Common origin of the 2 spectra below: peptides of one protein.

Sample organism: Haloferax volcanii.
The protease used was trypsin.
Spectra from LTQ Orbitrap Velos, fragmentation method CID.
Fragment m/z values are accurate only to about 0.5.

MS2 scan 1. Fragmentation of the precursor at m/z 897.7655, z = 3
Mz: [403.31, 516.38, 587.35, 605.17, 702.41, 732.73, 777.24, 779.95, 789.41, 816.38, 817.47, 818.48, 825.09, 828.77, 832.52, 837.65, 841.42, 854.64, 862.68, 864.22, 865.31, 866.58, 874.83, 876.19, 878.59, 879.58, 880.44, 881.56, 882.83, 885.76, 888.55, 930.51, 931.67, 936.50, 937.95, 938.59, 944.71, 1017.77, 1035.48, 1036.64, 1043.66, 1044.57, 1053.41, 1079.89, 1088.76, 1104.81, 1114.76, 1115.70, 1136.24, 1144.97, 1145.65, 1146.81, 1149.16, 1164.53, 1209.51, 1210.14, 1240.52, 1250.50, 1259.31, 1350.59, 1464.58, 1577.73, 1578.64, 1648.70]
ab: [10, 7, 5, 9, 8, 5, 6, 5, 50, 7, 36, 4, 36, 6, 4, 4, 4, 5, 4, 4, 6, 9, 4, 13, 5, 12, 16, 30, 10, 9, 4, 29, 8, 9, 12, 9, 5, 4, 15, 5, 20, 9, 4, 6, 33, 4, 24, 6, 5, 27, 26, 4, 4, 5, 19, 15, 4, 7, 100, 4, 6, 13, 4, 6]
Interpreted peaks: y(3) +EVR 403.31 | y(4) +L 516.38 | y(7) +DDA 817.47 | y(8) +L 930.51 | y(9) +I 1043.66 | y(10) +A 1114.76 | y(16)++ 878.59 | b(5) 605.17 | b(7) +PY 865.31 | b(8) +A 936.50 | b(9) +V 1035.48 | b(10) +E 1164.53 | b(12) +DA 1350.59 | b(13) +N 1464.58 | b(14) +I 1577.73 | b(14)++ 789.41 | b(15) +A 1648.70 | b(15)++ 825.09 | b(16)++ +I 881.56 | b(17)++ +L 937.95 | b(20)++ +DDA 1088.76 | b(21)++ +L 1144.97 | b(22)++ +E 1209.51 | b(23)++ +V 1259.31 | b(21)-H2O++ 1136.24 | y(7) iso1 818.48 | y(8) iso1 931.67 | b(9) iso1 1036.64 | y(9) iso1 1044.57 | y(10) iso1 1115.70 | b(14) iso1 1578.64
Best match: VDENM(ox)PYAVEDANIAILDDALEVR (very strong, 99%)

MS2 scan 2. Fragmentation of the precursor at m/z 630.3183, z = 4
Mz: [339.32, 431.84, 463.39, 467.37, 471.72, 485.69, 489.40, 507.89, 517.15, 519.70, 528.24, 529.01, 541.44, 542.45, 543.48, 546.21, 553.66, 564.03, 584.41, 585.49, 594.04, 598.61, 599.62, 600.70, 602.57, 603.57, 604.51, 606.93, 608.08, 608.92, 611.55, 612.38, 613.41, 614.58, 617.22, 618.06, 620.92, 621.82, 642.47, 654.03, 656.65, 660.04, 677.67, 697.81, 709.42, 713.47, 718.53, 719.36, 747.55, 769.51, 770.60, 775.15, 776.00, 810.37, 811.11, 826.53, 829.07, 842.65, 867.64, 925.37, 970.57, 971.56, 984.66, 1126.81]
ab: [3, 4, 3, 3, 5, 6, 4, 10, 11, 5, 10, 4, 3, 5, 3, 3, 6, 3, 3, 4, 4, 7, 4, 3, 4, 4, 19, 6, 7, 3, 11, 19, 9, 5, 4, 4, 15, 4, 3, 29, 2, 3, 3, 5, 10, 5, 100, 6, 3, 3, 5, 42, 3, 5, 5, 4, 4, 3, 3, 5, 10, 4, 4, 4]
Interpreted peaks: y(6) 747.55 | y(10)++ 604.51 | y(11)++ +V 654.03 | y(12)++ +E 718.53 | y(13)++ +I 775.15 | y(13)+++ 517.15 | b(5) 541.44 | b(9) 970.57 | b(11)++ +IE 606.93 | y(12)-H2O++ 709.42 | b(9) iso1 971.56
Best match: AKEVLEDNAIEVTEDDRETLTK (very strong, 99%)

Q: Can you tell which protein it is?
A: Thermosome subunit 1 (cct1, O30561).

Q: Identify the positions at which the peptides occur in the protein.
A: AKEVLEDNAIEVTEDDRETLTK (137-158), VDENMPYAVEDANIAILDDALEVR (224-247).

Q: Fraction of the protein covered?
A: The coverage comes to 46 of 560 residues, or 8%.